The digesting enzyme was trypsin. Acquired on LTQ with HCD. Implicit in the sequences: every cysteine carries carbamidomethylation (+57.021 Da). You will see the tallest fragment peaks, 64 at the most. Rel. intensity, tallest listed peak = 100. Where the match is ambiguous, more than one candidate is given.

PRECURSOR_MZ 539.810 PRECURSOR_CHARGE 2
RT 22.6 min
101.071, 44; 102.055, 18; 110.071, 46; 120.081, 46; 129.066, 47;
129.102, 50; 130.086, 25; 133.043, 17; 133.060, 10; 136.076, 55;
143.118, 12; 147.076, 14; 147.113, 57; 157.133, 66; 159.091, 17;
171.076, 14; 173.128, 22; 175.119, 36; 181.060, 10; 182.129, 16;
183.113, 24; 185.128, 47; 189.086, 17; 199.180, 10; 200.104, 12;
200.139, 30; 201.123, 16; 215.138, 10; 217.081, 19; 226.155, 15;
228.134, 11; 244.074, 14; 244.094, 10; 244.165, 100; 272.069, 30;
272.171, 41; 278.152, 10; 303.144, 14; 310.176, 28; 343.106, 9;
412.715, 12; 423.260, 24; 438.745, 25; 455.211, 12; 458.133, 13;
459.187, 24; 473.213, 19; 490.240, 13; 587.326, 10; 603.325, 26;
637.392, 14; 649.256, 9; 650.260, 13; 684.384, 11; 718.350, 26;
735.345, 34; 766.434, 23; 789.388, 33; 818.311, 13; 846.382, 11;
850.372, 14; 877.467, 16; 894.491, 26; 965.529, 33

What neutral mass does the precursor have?
1077.605 Da, found by subtracting 1.00728 from the m/z and multiplying the difference by 2.

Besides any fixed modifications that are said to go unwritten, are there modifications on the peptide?
None.

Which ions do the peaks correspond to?
147.113: y(1) +K, 310.176: y(2) +Y, 423.260: y(3) +L, 637.392: y(5) +TI, 766.434: y(6) +E, 894.491: y(7) +Q, 965.529: y(8) +A, 185.128: b(2) +IA, 129.102: y(1)-H2O, 130.086: y(1)-NH3, 877.467: y(7)-NH3, 438.745: y(7)-H2O²⁺, 157.133: a(2), 101.071: Q immonium, 102.055: E immonium, 136.076: Y immonium

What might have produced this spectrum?
IAQETILYK, probability 99%

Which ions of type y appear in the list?
y1, y2, y3, y5, y6, y7 and y8.

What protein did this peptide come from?
DUF7725 domain-containing protein (Q9FJC2), residues 256 to 264; the same sequence is also encoded elsewhere (other genes: 2).

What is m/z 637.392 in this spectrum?
m/z 637.392 is due to y(5), that is, the last 5 residues (TILYK), charge 1+.

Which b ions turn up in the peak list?
b2.